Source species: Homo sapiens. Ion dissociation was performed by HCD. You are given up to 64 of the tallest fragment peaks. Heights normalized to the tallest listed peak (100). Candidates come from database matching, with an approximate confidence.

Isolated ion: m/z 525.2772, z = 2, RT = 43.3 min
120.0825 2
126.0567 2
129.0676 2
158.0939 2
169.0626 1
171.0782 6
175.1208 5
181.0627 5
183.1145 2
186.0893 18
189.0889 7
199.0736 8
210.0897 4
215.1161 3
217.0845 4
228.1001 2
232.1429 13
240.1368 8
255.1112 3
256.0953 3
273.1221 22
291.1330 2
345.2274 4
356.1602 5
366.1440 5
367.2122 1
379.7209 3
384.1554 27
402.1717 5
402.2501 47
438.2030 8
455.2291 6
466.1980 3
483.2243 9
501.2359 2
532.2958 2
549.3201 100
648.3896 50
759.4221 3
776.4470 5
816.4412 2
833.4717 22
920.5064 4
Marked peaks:
m/z 120.0825: immonium F
m/z 158.0939: y1-NH3
m/z 175.1208: y1
m/z 186.0893: int. GQ
m/z 189.0889: a2
m/z 199.0736: b2-H2O
m/z 215.1161: y2-NH3
m/z 217.0845: b2
m/z 232.1429: y2
m/z 255.1112: int. SGQ-H2O
m/z 256.0953: b3-H2O
m/z 273.1221: int. SGQ
m/z 345.2274: y3
m/z 384.1554: b4-H2O
m/z 402.2501: y4
m/z 483.2243: b5-H2O
m/z 501.2359: b5
m/z 532.2958: y5-NH3
m/z 549.3201: y5
m/z 648.3896: y6
m/z 759.4221: y7-NH3
m/z 776.4470: y7
m/z 816.4412: y8-NH3
m/z 833.4717: y8
m/z 920.5064: y9
ID: Q(deam)SGQVFGLGR
Confidence in the match: firm, 99%
Competing matches: n/a
Formula: C45H72N14O15
Theoretical neutral mass: 1048.5302 Da
Matched intensity: 84%
Cleavages seen: 9 of 9
Protein: Calponin-2 (CNN2, Q99439)
Observed mass: 1048.540 Da
Order not shown by the fragments: none